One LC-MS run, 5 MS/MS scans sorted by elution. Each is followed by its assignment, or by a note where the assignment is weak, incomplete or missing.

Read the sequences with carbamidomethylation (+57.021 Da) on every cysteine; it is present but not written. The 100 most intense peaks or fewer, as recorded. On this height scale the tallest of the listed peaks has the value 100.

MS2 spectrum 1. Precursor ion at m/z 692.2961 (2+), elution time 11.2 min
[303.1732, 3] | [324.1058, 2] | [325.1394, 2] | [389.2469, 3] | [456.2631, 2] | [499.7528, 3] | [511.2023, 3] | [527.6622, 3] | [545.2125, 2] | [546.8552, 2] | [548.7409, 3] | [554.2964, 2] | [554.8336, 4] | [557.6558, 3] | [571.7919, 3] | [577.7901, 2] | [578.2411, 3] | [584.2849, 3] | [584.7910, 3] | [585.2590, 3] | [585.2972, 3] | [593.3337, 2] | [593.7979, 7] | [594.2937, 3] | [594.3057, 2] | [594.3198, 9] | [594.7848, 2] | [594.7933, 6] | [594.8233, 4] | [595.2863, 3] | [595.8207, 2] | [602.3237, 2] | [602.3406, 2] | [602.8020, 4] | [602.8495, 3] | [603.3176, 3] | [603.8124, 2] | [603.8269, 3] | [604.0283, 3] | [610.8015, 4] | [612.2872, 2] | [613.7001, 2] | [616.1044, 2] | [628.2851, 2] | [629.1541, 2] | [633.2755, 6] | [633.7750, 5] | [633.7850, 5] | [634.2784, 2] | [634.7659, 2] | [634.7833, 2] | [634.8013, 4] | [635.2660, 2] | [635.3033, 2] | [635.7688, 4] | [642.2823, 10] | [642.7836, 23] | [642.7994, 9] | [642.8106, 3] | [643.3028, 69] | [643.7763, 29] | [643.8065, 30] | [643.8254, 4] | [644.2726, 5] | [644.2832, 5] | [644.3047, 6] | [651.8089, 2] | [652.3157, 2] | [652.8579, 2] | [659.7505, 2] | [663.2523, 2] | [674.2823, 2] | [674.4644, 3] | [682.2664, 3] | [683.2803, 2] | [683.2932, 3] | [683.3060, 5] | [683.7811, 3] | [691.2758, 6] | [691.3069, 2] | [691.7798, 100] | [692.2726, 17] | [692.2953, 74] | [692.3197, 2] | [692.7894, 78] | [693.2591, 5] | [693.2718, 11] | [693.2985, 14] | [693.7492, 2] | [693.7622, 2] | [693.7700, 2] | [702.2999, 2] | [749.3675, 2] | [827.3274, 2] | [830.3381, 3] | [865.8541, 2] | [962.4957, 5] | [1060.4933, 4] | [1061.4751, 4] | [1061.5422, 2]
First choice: RS(ph)PPPS(ph)PTTQR
Certainty: 0.85
Alternatives: other [0.15]
Modifications: phosphorylation on S2 and phosphorylation on S6
Matched intensity: 27%
Peak assignments: 303.1732: y2; 324.1058: b2; 585.2972: y5-NH3; 602.3237: y5; 643.3028: precursor-H3PO4(2+); 643.8065: precursor-H3PO4(2+) isotope; 683.2932: precursor-H2O(2+); 683.7811: precursor-NH3(2+); 692.2953: precursor(2+); 962.4957: y9-H3PO4; 1060.4933: y9

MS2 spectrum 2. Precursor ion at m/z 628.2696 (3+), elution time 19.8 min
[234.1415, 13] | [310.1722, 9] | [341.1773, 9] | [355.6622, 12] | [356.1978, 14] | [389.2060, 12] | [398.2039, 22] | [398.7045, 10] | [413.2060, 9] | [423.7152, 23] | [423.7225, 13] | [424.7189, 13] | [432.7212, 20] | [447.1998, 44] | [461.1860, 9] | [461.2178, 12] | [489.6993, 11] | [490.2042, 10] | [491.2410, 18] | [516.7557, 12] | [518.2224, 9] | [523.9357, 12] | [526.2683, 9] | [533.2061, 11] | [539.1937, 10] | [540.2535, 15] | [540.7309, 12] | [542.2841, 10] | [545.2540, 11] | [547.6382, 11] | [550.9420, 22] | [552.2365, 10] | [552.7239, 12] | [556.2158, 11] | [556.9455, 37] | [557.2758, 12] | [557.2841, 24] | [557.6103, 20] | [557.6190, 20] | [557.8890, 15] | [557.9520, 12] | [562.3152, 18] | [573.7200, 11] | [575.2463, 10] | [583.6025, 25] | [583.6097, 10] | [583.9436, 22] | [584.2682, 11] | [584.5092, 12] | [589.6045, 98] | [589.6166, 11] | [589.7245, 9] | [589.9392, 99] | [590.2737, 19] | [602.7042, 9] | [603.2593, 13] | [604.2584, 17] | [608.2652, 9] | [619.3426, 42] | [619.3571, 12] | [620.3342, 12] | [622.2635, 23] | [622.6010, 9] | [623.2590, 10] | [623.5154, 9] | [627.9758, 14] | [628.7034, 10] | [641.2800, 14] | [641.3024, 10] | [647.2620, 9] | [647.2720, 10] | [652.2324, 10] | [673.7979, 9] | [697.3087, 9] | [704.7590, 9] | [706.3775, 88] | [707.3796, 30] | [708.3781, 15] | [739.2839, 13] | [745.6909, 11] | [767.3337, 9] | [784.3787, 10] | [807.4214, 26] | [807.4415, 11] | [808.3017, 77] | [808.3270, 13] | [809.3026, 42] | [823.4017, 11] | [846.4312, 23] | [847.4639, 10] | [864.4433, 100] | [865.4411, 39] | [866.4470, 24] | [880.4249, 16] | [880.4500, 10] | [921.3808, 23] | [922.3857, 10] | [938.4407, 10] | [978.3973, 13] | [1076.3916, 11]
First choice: RAQS(ph)TDS(ph)LGTSGSLQSK
Certainty: 0.75
Alternatives: RAQST(ph)DS(ph)LGTSGSLQSK [0.25]
Same sequence; the site is what is uncertain.
Peak assignments (first sequence): 234.1415: y2; 310.1722: y6(2+); 356.1978: b3; 423.7225: y9-H2O(2+); 432.7212: y9(2+); 461.1860: b8-H3PO4(2+); 489.6993: b9-H3PO4(2+); 490.2042: b9-H3PO4(2+) isotope; 526.2683: b5-H3PO4; 562.3152: y5; 619.3426: y6; 622.2635: precursor-H2O(3+); 622.6010: precursor-H2O(3+) isotope; 641.3024: b6-H3PO4; 652.2324: b12-H2O(2+); 704.7590: b13(2+); 706.3775: y7; 707.3796: y7 isotope; 708.3781: y7 2nd isotope; 739.2839: b6; 807.4214: y8; 808.3017: b7-H3PO4; 809.3026: b7-H3PO4 isotope; 846.4312: y9-H2O; 864.4433: y9; 865.4411: y9 isotope; 866.4470: y9 2nd isotope; 921.3808: b8-H3PO4; 922.3857: b8-H3PO4 isotope; 978.3973: b9-H3PO4; 1076.3916: b9

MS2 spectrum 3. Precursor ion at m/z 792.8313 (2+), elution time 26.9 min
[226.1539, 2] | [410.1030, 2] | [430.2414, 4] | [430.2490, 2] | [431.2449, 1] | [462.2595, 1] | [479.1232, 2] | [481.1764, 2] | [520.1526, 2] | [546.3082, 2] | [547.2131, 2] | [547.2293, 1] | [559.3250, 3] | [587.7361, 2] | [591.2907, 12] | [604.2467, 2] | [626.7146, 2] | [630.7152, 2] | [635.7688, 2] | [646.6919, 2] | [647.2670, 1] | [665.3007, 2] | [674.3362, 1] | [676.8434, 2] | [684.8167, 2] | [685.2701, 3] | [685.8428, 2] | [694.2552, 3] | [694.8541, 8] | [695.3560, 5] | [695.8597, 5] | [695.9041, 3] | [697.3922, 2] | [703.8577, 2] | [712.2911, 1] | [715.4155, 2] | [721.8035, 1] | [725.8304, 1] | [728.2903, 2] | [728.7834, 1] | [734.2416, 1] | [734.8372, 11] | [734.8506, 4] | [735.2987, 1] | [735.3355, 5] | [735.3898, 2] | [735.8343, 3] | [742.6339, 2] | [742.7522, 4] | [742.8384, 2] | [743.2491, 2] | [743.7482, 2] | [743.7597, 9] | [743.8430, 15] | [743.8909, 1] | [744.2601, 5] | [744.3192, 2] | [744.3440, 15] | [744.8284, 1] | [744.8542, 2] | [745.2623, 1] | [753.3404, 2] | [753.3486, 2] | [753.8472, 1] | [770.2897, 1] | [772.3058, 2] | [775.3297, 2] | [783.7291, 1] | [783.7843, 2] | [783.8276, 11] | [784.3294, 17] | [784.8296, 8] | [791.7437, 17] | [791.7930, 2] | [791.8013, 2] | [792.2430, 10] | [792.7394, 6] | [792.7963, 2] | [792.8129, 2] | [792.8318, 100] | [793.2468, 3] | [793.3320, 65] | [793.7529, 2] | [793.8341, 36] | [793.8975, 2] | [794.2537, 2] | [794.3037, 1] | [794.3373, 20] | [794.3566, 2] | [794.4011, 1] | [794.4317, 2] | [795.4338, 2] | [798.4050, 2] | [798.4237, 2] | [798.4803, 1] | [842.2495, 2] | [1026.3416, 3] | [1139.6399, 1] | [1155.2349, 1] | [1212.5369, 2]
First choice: KPFSVSS(ph)T(ph)PTMSR
Certainty: 0.45
Alternatives: KPFSVS(ph)ST(ph)PTMSR [0.40]; other [0.15]
Same sequence; the site is what is uncertain.
Peak assignments (first sequence): 226.1539: b2; 559.3250: b5; 587.7361: b10-H2O(2+); 591.2907: y5; 674.3362: y6-H3PO4; 743.8430: precursor-H3PO4(2+); 772.3058: y6; 783.8276: precursor-H2O(2+); 784.3294: precursor-H2O(2+) isotope; 784.8296: precursor-H2O(2+) 2nd isotope; 792.8318: precursor(2+); 793.3320: precursor(2+) isotope; 793.8341: precursor(2+) 2nd isotope; 1026.3416: y8

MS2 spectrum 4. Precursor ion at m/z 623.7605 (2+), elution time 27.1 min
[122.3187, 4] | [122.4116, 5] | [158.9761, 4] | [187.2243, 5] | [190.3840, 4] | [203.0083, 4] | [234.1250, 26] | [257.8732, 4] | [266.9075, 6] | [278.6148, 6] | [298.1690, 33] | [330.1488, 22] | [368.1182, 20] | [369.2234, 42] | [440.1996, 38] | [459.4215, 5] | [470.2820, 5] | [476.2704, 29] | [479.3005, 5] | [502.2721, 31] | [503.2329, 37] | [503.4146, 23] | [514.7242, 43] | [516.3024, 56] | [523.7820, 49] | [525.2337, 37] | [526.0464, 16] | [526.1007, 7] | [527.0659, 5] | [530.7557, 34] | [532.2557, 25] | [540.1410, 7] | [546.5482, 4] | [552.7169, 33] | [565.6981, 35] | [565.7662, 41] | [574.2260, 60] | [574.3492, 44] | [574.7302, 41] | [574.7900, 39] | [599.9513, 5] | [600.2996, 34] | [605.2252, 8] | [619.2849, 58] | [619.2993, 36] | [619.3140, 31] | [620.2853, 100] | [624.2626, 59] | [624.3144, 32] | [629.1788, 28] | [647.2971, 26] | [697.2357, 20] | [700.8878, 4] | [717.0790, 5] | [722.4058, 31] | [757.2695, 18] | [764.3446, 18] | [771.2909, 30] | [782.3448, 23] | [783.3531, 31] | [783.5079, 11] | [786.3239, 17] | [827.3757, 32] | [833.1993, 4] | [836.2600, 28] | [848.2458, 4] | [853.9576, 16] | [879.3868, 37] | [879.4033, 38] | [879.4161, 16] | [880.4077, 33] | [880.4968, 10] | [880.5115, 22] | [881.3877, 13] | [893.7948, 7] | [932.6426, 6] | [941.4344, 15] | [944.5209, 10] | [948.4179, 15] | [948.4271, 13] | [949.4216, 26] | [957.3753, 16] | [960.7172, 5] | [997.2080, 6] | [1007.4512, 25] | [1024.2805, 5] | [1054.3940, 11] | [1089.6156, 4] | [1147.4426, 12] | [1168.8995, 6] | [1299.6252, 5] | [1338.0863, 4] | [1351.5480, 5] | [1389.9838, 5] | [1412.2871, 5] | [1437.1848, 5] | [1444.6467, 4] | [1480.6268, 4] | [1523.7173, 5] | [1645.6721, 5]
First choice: VTS(ph)PYWEER
Certainty: 0.90
Modifications: phosphorylation on S3
Matched intensity: 20%
Peak assignments: 368.1182: b3; 440.1996: y6(2+); 525.2337: y8-H3PO4(2+); 574.2260: y8(2+); 574.7302: y8(2+) isotope; 619.2849: y4; 764.3446: y5-H2O; 782.3448: y5; 879.4033: y6; 880.4077: y6 isotope; 948.4179: y7-H3PO4; 1054.3940: b8-H2O; 1147.4426: y8

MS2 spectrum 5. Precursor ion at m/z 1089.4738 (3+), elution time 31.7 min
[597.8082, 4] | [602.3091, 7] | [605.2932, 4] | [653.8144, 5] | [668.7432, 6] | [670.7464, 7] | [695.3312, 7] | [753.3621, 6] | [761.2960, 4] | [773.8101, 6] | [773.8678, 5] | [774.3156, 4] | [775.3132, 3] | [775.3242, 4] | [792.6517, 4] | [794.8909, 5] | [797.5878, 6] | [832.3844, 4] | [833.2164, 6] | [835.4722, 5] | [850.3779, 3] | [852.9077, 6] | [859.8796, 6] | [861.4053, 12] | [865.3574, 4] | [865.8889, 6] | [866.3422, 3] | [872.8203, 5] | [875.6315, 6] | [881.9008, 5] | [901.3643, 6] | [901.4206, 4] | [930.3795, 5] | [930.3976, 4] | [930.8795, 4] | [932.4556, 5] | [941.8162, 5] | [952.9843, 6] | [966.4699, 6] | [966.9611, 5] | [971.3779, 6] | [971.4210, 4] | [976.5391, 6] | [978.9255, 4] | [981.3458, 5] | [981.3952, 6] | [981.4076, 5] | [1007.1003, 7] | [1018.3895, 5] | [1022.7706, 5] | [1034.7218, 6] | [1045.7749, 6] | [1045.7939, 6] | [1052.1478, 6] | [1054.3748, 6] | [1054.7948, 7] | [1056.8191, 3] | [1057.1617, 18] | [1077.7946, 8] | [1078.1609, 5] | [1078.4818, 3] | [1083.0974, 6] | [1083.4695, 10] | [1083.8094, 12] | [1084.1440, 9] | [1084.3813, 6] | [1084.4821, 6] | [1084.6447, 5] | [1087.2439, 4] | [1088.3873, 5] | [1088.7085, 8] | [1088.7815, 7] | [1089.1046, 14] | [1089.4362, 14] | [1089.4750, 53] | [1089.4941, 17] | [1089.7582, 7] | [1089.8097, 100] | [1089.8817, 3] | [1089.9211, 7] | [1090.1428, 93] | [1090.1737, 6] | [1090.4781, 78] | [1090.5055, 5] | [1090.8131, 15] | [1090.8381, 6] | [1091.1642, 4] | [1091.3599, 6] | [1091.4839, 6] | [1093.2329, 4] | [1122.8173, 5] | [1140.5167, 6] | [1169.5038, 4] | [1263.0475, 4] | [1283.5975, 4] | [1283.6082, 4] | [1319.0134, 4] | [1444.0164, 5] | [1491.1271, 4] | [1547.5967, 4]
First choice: RNSVDTATSSSLSTPSEPLS(ph)PTSS(ph)LGEERN
Certainty: 0.30
Alternatives: RNSVDTATSSSLSTPSEPLS(ph)PTS(ph)SLGEERN [0.15]; other [0.55]
Same sequence; the site is what is uncertain.
Peak assignments (first sequence): 653.8144: b13(2+); 668.7432: y11(2+); 695.3312: b14-H2O(2+); 773.8101: y13(2+); 774.3156: y13(2+) isotope; 866.3422: y7-H2O; 930.3795: y16(2+); 930.8795: y16(2+) isotope; 932.4556: b9; 971.3779: y8; 1056.8191: precursor-H3PO4(3+); 1083.4695: precursor-H2O(3+); 1083.8094: precursor-H2O(3+) isotope; 1084.1440: precursor-H2O(3+) 2nd isotope; 1084.4821: precursor-H2O(3+) 3rd isotope; 1089.4750: precursor(3+); 1089.8097: precursor(3+) isotope; 1090.1428: precursor(3+) 2nd isotope; 1090.4781: precursor(3+) 3rd isotope; 1169.5038: y10

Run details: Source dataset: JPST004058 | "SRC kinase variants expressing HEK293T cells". Sample: Homo sapiens. Recorded for this sample: strain: HEK293T; material: cell lysate; extract: TiO2 phosphopeptide enrichment; genotype: GFP only (control). The protease here was trypsin.